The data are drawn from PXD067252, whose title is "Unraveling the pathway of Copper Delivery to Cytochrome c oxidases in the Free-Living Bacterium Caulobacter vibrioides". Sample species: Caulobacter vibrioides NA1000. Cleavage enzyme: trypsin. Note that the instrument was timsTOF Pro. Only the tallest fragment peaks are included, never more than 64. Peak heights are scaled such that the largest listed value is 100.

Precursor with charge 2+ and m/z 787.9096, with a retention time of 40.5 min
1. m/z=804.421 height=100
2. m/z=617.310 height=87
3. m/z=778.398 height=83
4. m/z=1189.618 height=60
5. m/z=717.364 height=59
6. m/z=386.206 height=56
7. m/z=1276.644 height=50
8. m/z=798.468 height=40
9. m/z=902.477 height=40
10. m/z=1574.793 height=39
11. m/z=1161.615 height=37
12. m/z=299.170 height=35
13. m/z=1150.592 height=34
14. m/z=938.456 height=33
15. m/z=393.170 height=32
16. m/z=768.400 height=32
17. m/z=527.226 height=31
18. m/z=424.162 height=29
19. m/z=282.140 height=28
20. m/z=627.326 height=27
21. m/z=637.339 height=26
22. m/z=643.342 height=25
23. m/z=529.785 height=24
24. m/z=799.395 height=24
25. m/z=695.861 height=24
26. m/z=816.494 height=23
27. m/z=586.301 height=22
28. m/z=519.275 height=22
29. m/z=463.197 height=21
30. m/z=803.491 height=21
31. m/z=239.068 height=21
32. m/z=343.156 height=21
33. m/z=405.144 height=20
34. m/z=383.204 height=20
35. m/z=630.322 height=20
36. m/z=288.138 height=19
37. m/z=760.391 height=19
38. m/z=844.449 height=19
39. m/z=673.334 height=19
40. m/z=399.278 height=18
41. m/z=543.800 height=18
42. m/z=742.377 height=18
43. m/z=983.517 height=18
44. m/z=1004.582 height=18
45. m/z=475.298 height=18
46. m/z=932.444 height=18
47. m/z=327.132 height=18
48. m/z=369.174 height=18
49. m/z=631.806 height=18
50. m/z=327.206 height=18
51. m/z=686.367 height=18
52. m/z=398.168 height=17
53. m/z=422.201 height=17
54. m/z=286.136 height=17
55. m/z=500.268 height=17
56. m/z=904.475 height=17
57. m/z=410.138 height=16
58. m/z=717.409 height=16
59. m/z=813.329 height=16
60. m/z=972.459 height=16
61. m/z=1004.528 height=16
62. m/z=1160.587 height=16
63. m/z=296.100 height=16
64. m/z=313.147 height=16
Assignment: GQLSWTIADEVEVK - about even
Measured neutral mass: 1573.805 Da
Fragment matches:
282.140 → b3-NH3
299.170 → b3
369.174 → b4-NH3
386.206 → b4
586.301 → y5-NH3
630.322 → y11-NH3 2+
673.334 → b6
686.367 → y12-H2O 2+
768.400 → b7-H2O
902.477 → y8
1189.618 → y10
1276.644 → y11